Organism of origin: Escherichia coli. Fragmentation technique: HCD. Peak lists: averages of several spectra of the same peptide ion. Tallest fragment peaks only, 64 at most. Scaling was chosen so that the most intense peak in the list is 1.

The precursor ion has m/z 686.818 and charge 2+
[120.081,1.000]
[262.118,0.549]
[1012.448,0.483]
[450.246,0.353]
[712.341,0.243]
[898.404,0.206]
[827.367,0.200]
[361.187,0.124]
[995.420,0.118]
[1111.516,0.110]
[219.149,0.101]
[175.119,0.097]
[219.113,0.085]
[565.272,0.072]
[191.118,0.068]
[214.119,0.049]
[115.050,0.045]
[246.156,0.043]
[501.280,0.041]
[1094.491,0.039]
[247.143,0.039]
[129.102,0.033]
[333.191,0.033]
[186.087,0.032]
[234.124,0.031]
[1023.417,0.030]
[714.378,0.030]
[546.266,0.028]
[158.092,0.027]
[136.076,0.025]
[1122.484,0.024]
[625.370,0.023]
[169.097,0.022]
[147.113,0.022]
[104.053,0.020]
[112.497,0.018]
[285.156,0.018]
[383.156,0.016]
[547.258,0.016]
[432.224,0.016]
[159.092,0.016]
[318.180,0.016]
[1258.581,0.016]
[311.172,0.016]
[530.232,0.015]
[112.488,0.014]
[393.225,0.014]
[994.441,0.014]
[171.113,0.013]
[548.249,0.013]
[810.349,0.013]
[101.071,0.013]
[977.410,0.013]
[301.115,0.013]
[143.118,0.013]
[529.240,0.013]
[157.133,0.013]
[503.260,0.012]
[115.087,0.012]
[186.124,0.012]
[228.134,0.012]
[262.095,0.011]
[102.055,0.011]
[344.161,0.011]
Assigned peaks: 175.119: y1 | 246.156: y2 | 393.225: y3 | 450.246: y4 | 565.272: y5 | 712.341: y6 | 827.367: y7 | 898.404: y8 | 1012.448: y9 | 1111.516: y10 | 1258.581: y11 | 115.050: b1 | 262.118: b2 | 361.187: b3 | 546.266: b5 | 158.092: y1-NH3 | 547.258: y5-H2O | 548.249: y5-NH3 | 810.349: y7-NH3 | 994.441: y9-H2O | 995.420: y9-NH3 | 1094.491: y10-NH3 | 529.240: b5-NH3 | 234.124: a2 | 333.191: a3 | 186.087: int. NA | 186.124: int. VN-CO | 191.118: int. FA-CO | 214.119: int. VN | 219.113: int. FA | 219.149: int. FV-CO | 247.143: int. FV | 285.156: int. VNA | 301.115: int. NAD | 432.224: int. FVNA | 120.081: Imm-F
Best match: [+43.0058]-AFVNADFDGFAR (confidence 0.99)
Elemental formula: C62H85N17O19; Theoretical neutral mass: 1371.6208 Da; Explained intensity: 89%; Bonds covered: 11 of 11; Species: Escherichia coli